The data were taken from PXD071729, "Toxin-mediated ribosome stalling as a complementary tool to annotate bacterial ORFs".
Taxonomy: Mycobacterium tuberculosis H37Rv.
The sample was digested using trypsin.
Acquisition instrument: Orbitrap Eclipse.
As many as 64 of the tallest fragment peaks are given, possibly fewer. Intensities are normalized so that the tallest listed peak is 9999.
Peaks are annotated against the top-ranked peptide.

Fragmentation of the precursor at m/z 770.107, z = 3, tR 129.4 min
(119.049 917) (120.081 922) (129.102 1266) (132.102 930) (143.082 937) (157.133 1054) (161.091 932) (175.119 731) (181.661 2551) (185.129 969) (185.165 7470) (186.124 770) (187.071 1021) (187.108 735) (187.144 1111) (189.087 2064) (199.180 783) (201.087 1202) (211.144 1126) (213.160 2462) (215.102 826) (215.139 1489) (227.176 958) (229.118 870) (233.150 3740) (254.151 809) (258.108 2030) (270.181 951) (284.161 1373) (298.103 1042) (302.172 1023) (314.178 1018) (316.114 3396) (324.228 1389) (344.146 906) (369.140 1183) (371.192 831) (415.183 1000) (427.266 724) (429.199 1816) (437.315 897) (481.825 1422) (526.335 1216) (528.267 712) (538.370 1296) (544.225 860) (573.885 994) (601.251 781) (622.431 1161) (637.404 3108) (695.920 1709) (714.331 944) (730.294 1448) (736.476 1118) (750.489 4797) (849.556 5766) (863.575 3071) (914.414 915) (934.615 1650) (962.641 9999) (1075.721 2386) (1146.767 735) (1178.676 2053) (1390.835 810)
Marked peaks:
132.102	y(1)
157.133	IA-CO internal
161.091	ST-CO internal
185.129	IA internal
185.165	a(2)
186.124	GK internal
187.071	EG internal
187.108	DV-CO internal
189.087	ST internal
199.180	LL-CO internal
201.087	AE internal
211.144	PL internal
213.160	b(2)
215.102	DV internal
215.139	y(2)-H2O
227.176	LL internal
229.118	VE internal
233.150	y(2)
258.108	GEA internal
270.181	b(3)
298.103	AED-H2O internal
302.172	y(3)-H2O
316.114	AED internal
324.228	PLL internal
344.146	EDV internal
371.192	GEAL internal
415.183	AEDV internal
429.199	IAED internal
437.315	PLLI internal
481.825	b(10)²⁺
526.335	b(6)
538.370	b(11)²⁺
573.885	b(12)²⁺
695.920	b(14)²⁺
736.476	b(8)
849.556	b(9)
962.641	b(10)
1075.721	b(11)
1146.767	b(12)
1390.835	b(14)
Possible identities:
  VIGAGKPLLIIAEDVEGEALSTL - 99%
Mods: none; Formula: C104H178N24O34; Calculated monoisotopic mass: 2307.2937 Da; Bond coverage: 11 of 22; Observed mass: 2307.299 Da; Cleavage: one end was not made by the enzyme; Order not fixed by the main ion series: V1-I2, A4-K6, P7-L8, E13-D14, V15-S21